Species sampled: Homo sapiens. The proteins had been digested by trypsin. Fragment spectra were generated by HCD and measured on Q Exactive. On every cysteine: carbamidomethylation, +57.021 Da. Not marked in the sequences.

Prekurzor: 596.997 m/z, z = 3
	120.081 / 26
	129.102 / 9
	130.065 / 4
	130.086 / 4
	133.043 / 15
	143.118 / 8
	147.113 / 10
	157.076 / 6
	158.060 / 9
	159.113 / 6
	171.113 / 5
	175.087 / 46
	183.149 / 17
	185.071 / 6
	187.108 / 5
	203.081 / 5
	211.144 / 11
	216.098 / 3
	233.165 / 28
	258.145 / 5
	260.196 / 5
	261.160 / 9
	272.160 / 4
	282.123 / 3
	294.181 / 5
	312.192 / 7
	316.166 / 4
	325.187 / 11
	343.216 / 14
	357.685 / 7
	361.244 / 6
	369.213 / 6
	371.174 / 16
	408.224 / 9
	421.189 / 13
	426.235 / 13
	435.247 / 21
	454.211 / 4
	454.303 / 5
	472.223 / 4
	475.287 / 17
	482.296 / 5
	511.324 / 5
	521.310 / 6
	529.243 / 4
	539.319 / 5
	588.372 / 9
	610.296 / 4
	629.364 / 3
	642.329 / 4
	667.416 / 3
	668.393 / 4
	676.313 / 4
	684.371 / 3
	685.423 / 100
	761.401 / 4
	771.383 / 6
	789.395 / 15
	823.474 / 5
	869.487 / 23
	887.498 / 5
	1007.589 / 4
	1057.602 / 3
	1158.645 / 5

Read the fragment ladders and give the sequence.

The neutral mass calculated from the precursor m/z 596.997 and charge 3+ is 1787.969 Da.

Reading from the C-terminal end, the y series starts at water plus a proton (19.018):
y1 147.113: +128.095 = K
y2 260.196: +113.083 = L/I
y3 361.244: +101.048 = T
y4 475.287: +114.043 = N
y5 588.372: +113.085 = L/I
y6 685.423: +97.051 = P
y? 887.498: +202.075 = a gap that fits A + M, or D + S (order open)
y? 1057.602: +170.104 = a gap that fits A + V, or G + L/I (order open)
y? 1158.645: +101.043 = T
From the last y ion up to MH+: 630.33 = unidentified residues

b series read N-terminus first; origin at a proton (1.007):
b2 261.160: +260.153 = a gap that fits F + L/I (order open)
b3 421.189: +160.029 = C(+57.02)
b? 789.395: +368.206 = unidentified residues

Given the precursor mass, the b ion at 421.189 and the y ion at 1158.645 break bonds that are 210.15 apart: a gap that fits L/I + P (order open)
Given the precursor mass, the b ion at 789.395 and the y ion at 1057.602 break bonds that are 57.01 apart: G
Given the precursor mass, the b ion at 789.395 and the y ion at 887.498 break bonds that are 113.09 apart: L/I

Partial sequence: [260.153]C[210.15]TGL[202.075]PLNTLK. L is written for L/I.

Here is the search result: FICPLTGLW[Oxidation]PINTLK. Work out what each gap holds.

The gap of 260.153 is FI, calculated 260.152.
The gap of 210.15 is PL, calculated 210.137.
The gap of 202.075 is W[Oxidation], calculated 202.074.
Calculated mass 1787.964 Da; observed 1787.969 Da.

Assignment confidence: 90%
Peak identities: y6+ at 685.423; a2+ at 233.165; imm. F at 120.081; y7-H2O+ at 869.487; y7-H2O++ at 435.247; internal PL-CO at 183.149; y4+ at 475.287; internal ICP at 371.174; imm. C(cam) at 133.043; b7+ at 789.395; y6++ at 343.216; b3+ at 421.189; internal PINT at 426.235; internal PIN at 325.187; internal PL at 211.144; y1+ at 147.113; y1-H2O+ at 129.102; b2+ at 261.160; y5+ at 588.372; internal GL-CO at 143.118; internal PLT at 312.192; b7-H2O+ at 771.383; y3+ at 361.244; internal PLTG at 369.213; internal PLT-H2O at 294.181; y7+ at 887.498; internal GL at 171.113; y10+ at 1158.645; internal PLTGL at 482.296; internal PINTL at 539.319; y2+ at 260.196; internal CPLT at 472.223; a7+ at 761.401; y1-NH3+ at 130.086; y6-NH3+ at 668.393; internal LTG at 272.160; internal LW[Oxidation] at 316.166; y6-H2O+ at 667.416; internal NT at 216.098; y9+ at 1057.602; internal PLTGLW[Oxidation] at 684.371